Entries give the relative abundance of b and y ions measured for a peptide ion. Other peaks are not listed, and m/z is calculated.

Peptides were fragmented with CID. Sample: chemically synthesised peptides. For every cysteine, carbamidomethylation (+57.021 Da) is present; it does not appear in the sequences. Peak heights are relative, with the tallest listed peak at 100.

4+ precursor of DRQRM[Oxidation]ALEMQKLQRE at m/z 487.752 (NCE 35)
(545.304 100) = y4
(574.271 69) = b9^2
(508.751 60) = b8^2
(432.220 56) = y3
(638.300 53) = b10^2
(702.348 40) = b11^2
(673.399 39) = y5
(466.753 35) = y7^2
(273.156 18) = y4^2
(444.229 17) = b7^2
(559.624 17) = y13^3
(337.203 17) = y5^2
(464.904 17) = y11^3
(506.262 14) = b12^3
(623.335 12) = y10^2
(392.213 11) = y9^3
(415.892 10) = y10^3
(548.948 9) = b13^3
(703.330 9) = b5
(304.162 8) = y2
(587.816 8) = y9^2
(400.194 8) = b3
(516.938 7) = y12^3
(531.274 6) = y8^2
(352.169 5) = b5^2
(696.852 5) = y11^2
(278.651 4) = b4^2
(148.060 4) = y1
(401.233 3) = y6^2
(556.295 3) = b4
(387.687 3) = b6^2
(272.135 3) = b2
(801.458 3) = y6
(258.794 2) = b6^3
(611.658 2) = y14^3
(267.824 2) = y6^3
(225.138 2) = y5^3
(311.504 1) = y7^3
(296.489 1) = b7^3
(383.183 1) = b9^3
(186.103 1) = b4^3
(354.518 1) = y8^3
(235.115 1) = b5^3
(932.498 1) = y7
(774.368 1) = b6
(1147.535 1) = b9
(1016.494 1) = b8
(838.932 1) = y13^2

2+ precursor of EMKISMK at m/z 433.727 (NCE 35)
(369.206 100) = y6^2
(365.185 42) = y3
(606.364 30) = y5
(478.269 28) = y4
(720.342 20) = b6
(147.113 16) = y1
(303.686 11) = y5^2
(589.301 6) = b5
(278.153 5) = y2
(737.405 5) = y6
(261.090 4) = b2
(502.269 3) = b4
(295.154 2) = b5^2
(360.675 2) = b6^2
(389.185 1) = b3

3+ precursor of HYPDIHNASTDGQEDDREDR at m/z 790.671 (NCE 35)
(301.130 100) = b2
(560.237 68) = y9^2
(872.859 19) = y15^2
(1119.466 17) = y9
(747.309 15) = y13^2
(1251.539 14) = b11
(1116.973 9) = y19^2
(290.146 8) = y2
(288.148 8) = y4^2
(898.361 8) = b16^2
(804.330 8) = y14^2
(763.352 8) = b6
(626.273 7) = b11^2
(626.293 7) = b5
(575.290 7) = y4
(345.662 6) = y5^2
(513.209 6) = b4
(668.274 4) = y11^2
(718.813 4) = b13^2
(257.108 4) = b4^2
(948.432 3) = b8
(805.344 3) = y6
(840.848 3) = b15^2
(711.790 3) = y12^2
(403.175 2) = y6^2
(934.386 2) = y7
(518.236 1) = b9^2
(419.188 1) = y3
(1136.512 1) = b10
(976.412 1) = b17^2
(877.395 1) = b7
(467.697 1) = y7^2
(439.201 1) = b7^2
(1680.688 1) = b15
(398.182 1) = b3
(1795.715 1) = b16
(1308.560 1) = b12
(1234.493 1) = y10
(1436.619 1) = b13
(1565.661 1) = b14
(1422.573 1) = y12
(1335.541 1) = y11
(382.180 1) = b6^2

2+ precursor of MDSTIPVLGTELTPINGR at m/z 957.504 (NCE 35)
(1366.769 100) = y13
(556.320 26) = y5
(1057.564 22) = y10
(834.470 18) = y16^2
(1170.648 14) = y11
(683.888 13) = y13^2
(657.368 12) = y6
(914.465 9) = b9
(548.238 8) = b5
(770.452 8) = y7
(899.495 8) = y8
(1358.687 7) = b13
(857.444 7) = b8
(1257.640 5) = b12
(744.360 4) = b7
(1000.542 4) = y9
(1144.555 4) = b11
(740.430 3) = y14^2
(891.983 3) = y17^2
(435.154 2) = b4
(346.183 2) = y3
(1015.513 2) = b10
(529.285 2) = y10^2
(1739.888 1) = b17
(1568.824 1) = b15
(1269.716 1) = y12
(635.362 1) = y12^2
(1682.867 1) = b16
(500.775 1) = y9^2
(334.107 1) = b3
(1479.853 1) = y14
(645.291 1) = b6
(1667.933 1) = y16
(1455.740 1) = b14
(459.267 1) = y4
(1580.901 1) = y15
(1782.960 1) = y17

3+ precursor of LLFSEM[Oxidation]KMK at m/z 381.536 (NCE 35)
(458.717 100) = y7^2
(515.259 11) = y8^2
(227.175 9) = b2
(277.145 2) = y4^2
(147.113 1) = y1
(553.284 1) = y4
(682.326 1) = y5
(374.244 1) = b3
(769.358 1) = y6
(278.153 1) = y2
(461.276 1) = b4
(498.748 1) = b8^2
(406.248 1) = y3
(433.228 1) = b7^2
(590.318 1) = b5
(341.667 1) = y5^2
(385.183 1) = y6^2
(865.449 1) = b7